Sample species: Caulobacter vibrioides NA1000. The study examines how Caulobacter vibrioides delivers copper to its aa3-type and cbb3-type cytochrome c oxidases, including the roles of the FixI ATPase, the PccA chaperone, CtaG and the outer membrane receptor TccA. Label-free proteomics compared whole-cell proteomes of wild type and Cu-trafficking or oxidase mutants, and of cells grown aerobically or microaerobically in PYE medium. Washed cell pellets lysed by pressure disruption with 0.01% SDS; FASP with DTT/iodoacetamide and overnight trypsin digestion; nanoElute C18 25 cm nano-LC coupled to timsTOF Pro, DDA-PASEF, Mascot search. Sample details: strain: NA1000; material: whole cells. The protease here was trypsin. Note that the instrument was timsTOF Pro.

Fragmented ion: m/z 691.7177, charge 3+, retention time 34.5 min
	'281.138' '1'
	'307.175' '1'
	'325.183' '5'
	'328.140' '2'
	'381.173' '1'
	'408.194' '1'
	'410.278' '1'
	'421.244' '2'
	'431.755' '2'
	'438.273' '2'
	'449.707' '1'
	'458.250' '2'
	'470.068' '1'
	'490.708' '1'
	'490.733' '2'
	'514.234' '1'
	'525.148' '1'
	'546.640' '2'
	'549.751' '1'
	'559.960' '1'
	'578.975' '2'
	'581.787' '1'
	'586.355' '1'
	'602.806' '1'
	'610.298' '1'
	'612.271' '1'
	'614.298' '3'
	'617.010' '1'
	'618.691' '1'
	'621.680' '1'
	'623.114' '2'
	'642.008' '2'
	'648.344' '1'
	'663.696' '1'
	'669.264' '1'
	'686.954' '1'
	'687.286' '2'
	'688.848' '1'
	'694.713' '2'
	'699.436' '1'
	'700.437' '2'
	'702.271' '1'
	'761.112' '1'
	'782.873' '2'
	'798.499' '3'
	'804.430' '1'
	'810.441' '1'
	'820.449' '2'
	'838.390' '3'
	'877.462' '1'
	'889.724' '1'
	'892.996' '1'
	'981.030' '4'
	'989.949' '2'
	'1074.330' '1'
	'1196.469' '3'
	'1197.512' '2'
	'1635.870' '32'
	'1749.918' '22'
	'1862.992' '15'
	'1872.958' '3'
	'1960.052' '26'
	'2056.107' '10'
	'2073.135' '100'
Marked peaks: a4 = 410.278; b4-NH3 = 421.244; b8^2 = 431.755; b4 = 438.273; y3 = 458.250; y4 = 586.355; y5 = 699.436; y6 = 798.499; y14 = 1635.870; y15 = 1749.918; y16 = 1862.992; y17 = 1960.052; precursor = 2073.135
Sequence: LPLNPNGRPNSDVLKPWR [almost certain, 99%]
Modifications: none; Chemical formula: C93H149N29O25; Calculated mass: 2072.1279 Da; Error: +1.6 ppm; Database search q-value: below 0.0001; Protein match: site-specific DNA-methyltransferase (adenine-specific) (CCNA_00869, A0A0H3C6H9); Position in protein: 692-709; Species: Caulobacter vibrioides; Observed mass: 2072.131 Da; Stretches of unproven order: P5-R8, P9-D12, P16-R18